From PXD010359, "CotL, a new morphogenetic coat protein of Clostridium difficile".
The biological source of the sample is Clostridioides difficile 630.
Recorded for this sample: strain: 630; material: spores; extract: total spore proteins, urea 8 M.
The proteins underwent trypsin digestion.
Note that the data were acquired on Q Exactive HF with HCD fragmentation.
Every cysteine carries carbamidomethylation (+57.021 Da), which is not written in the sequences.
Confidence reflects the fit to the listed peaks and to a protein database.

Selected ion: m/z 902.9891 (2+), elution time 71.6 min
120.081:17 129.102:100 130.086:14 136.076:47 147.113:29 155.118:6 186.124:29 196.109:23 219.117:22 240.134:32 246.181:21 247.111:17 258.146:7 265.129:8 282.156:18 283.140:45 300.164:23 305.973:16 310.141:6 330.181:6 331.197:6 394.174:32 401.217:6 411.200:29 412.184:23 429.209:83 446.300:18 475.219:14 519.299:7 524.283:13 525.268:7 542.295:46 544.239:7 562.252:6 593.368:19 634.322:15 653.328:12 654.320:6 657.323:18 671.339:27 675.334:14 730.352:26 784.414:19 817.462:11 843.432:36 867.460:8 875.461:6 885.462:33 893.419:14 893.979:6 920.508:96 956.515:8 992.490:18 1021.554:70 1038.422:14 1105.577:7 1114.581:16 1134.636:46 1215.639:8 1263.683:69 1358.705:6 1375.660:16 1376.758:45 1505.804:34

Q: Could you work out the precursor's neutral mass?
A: 1803.964 Da, from (m/z − 1.00728) × 2.

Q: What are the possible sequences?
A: NGKEIELTPTEFSIVK (prob. 99%)

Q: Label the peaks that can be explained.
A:
y1	147.113
y2	246.181
y4	446.300
y5	593.368
y8	920.508
y9	1021.554
y10	1134.636
y11	1263.683
y12	1376.758
y13	1505.804
y14++	817.462
b3	300.164
b4	429.209
b5	542.295
b6	671.339
b7	784.414
b8	885.462
y1-H2O	129.102
y1-NH3	130.086
b3-H2O	282.156
b3-NH3	283.140
b4-H2O	411.200
b4-NH3	412.184
b5-H2O	524.283
b5-NH3	525.268
b6-H2O	653.328
b6-NH3	654.320
b8-H2O	867.460
a4	401.217
p-H2O++	893.979
int. GK	186.124
int. KE-H2O	240.134
int. KE	258.146
int. PTEF	475.219
int. PTEFS	562.252
int. PTEFSI	675.334
imm F	120.081

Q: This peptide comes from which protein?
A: Stage 0 sporulation protein A homolog (CD630_17820, Q186Z2), residues 163 to 178.

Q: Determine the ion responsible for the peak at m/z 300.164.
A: What appears at m/z 300.164 is b3, namely the first 3 residues (NGK), charge 1+.

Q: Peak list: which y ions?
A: y1, y2, y4, y5, y8, y9, y10, y11, y12, y13 and y14.

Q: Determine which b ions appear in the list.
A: b3, b4, b5, b6, b7 and b8.